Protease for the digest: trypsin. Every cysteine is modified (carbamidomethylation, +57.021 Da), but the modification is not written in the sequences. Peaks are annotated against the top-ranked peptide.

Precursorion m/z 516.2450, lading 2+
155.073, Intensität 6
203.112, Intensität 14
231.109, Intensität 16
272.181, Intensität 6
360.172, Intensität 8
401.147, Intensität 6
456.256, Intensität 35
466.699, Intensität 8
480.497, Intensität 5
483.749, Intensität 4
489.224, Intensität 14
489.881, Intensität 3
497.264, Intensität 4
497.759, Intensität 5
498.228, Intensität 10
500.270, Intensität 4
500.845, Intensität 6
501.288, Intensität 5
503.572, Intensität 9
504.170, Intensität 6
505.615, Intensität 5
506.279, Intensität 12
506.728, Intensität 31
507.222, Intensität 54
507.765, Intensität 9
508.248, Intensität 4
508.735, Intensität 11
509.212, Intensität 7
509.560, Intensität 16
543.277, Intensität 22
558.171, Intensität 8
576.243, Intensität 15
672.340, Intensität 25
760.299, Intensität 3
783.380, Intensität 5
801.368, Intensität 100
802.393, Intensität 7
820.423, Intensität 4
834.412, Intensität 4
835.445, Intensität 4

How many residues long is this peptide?
Residues: 9.

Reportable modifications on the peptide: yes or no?
No, there is none to report.

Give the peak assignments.
272.18 → y2 +PR
456.26 → y4 +PS
543.28 → y5 +S
672.34 → y6 +E
801.37 → y7 +E
466.70 → y8 2+ +M
231.11 → b2 +VM
360.17 → b3 +E
576.24 → b5 +ES
760.30 → b7 +PS
783.38 → y7-H2O
507.22 → parent-H2O 2+

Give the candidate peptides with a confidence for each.
VMEESPSPR
ID confidence: almost certain, 99%
Competing matches: none close

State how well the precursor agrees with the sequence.
With a calculated m/z of 516.2449, the error comes to +0.1 ppm.

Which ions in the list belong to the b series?
b2, b3, b5 and b7.